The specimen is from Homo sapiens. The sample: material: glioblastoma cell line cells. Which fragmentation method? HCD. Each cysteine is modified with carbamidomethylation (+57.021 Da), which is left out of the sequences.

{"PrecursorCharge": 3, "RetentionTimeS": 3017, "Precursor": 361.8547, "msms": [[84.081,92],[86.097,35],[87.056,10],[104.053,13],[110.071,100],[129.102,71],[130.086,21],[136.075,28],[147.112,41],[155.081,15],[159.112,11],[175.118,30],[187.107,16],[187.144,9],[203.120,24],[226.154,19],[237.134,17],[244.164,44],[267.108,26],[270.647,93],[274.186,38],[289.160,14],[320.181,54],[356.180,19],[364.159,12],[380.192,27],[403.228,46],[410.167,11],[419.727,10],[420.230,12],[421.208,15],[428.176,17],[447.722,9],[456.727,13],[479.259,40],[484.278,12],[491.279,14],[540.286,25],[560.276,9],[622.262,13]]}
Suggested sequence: [+43.0058]-KASDVHEVR (very high)
Elemental formula: C44H74N16O16
Explained intensity: 53%
Protein: Pyruvate kinase PKM (PKM, P14618)
Protein positions: 247-255
Precursor neutral mass: 1082.542 Da
Peak assignments:
immonium H: 110.071
y4++: 270.647
immonium K-NH3: 84.081
y5++: 320.181
y3+: 403.228
y2+: 274.186
y1+: 175.118
int. HE: 267.108
y4+: 540.286
precursor-NH3+++: 356.180
int. VH: 237.134
b4-NH3+: 428.176
y7++: 421.208
y8++: 456.727
y8-H2O++: 447.722